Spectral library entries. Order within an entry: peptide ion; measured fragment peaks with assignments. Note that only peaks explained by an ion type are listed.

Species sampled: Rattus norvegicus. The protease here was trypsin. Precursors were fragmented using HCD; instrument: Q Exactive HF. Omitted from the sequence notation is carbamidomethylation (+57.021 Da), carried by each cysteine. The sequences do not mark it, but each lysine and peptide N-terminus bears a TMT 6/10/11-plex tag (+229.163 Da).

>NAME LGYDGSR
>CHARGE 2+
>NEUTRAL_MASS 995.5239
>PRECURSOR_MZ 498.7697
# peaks
Mz = 112.087; intensity = 18; id = immonium R-NH3 / Mz = 136.076; intensity = 23; id = immonium Y / Mz = 158.092; intensity = 26; id = y1-NH3 / Mz = 175.119; intensity = 94; id = y1 /
Mz = 230.170; intensity = 100; id = whole tag / Mz = 315.258; intensity = 11; id = a1 / Mz = 319.172; intensity = 38; id = y3 / Mz = 343.255; intensity = 15; id = b1 /
Mz = 563.332; intensity = 5; id = b3 / Mz = 654.286; intensity = 7; id = y6 / Mz = 678.369; intensity = 26; id = b4 / Mz = 735.384; intensity = 6; id = b5 /
Mz = 822.419; intensity = 12; id = b6
Certainty: 0.90

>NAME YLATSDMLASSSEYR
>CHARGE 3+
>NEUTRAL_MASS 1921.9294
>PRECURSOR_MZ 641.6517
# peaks
Mz = 102.056; intensity = 5; id = immonium E / Mz = 104.053; intensity = 39; id = immonium M / Mz = 136.076; intensity = 22; id = immonium Y / Mz = 158.093; intensity = 6; id = y1-NH3 /
Mz = 175.119; intensity = 37; id = y1 / Mz = 203.066; intensity = 4; id = internal-SD / Mz = 230.170; intensity = 39; id = whole tag / Mz = 286.105; intensity = 5; id = internal-TSD-H2O /
Mz = 304.117; intensity = 5; id = internal-TSD / Mz = 321.159; intensity = 7; id = y2-NH3 / Mz = 338.183; intensity = 22; id = y2 / Mz = 393.235; intensity = 7; id = b1 /
Mz = 506.319; intensity = 15; id = b2 / Mz = 554.259; intensity = 13; id = y4 / Mz = 577.357; intensity = 28; id = b3 / Mz = 678.406; intensity = 10; id = b4 /
Mz = 728.324; intensity = 41; id = y6 / Mz = 765.442; intensity = 5; id = b5 / Mz = 781.355; intensity = 8; id = y7-H2O / Mz = 799.359; intensity = 64; id = y7 /
Mz = 880.464; intensity = 100; id = b6 / Mz = 912.444; intensity = 16; id = y8 / Mz = 1011.505; intensity = 38; id = b7 / Mz = 1124.589; intensity = 13; id = b8 /
Mz = 1125.590; intensity = 15; id = b8 isotope
Certainty: 0.99

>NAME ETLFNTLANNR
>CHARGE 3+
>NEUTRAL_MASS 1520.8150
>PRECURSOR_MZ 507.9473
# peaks
Mz = 102.056; intensity = 20; id = immonium E / Mz = 120.081; intensity = 100; id = immonium F / Mz = 175.119; intensity = 28; id = y1 / Mz = 230.171; intensity = 40; id = whole tag /
Mz = 262.120; intensity = 6; id = internal-FN / Mz = 359.212; intensity = 9; id = b1 / Mz = 403.206; intensity = 17; id = y3 / Mz = 460.262; intensity = 27; id = b2 /
Mz = 474.243; intensity = 73; id = y4 / Mz = 545.351; intensity = 10; id = a3 / Mz = 555.335; intensity = 6; id = b3-H2O / Mz = 573.345; intensity = 64; id = b3 /
Mz = 587.327; intensity = 26; id = y5 / Mz = 688.375; intensity = 12; id = y6 / Mz = 692.416; intensity = 6; id = a4 / Mz = 720.416; intensity = 26; id = b4 /
Mz = 784.415; intensity = 6; id = y7-H2O / Mz = 785.397; intensity = 7; id = y7-NH3 / Mz = 802.417; intensity = 10; id = y7 / Mz = 834.453; intensity = 18; id = b5 /
Mz = 917.492; intensity = 6; id = b6-H2O
Certainty: 0.99